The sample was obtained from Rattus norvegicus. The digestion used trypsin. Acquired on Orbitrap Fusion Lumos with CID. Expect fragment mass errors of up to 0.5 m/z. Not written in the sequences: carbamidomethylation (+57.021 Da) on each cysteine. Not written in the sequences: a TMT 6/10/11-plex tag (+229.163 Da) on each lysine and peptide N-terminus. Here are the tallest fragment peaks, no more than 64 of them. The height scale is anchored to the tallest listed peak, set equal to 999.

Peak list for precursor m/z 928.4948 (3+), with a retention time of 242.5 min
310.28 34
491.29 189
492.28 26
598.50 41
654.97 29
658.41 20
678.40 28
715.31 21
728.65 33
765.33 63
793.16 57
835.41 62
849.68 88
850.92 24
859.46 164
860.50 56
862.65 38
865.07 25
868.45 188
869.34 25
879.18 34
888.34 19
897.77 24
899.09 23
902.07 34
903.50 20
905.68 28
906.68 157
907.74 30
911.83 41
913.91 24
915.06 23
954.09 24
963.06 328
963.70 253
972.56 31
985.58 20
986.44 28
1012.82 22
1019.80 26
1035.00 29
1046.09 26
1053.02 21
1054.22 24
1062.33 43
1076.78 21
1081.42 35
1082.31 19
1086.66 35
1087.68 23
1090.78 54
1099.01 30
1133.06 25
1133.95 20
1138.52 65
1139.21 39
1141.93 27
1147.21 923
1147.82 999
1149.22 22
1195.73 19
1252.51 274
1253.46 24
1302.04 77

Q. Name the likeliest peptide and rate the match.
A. HLEGLSEEAIM[Oxidation]ELNLPTGIPIVY
Estimated confidence: secure
Other possibilities: none

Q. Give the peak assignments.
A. 491.29: y4 | 492.28: y4 iso1 | 849.68: b13(2+) | 859.46: y8 | 860.50: y8 iso1 | 906.68: b14(2+) | 963.06: b15(2+) | 972.56: y9 | 1086.66: y10 | 1087.68: y10 iso1 | 1090.78: b18(2+) | 1147.21: b19(2+) | 1195.73: b9 | 1252.51: b21(2+)

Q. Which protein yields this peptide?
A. Phosphoglycerate mutase 1 (Pgam1, P25113), residues 196 to 218.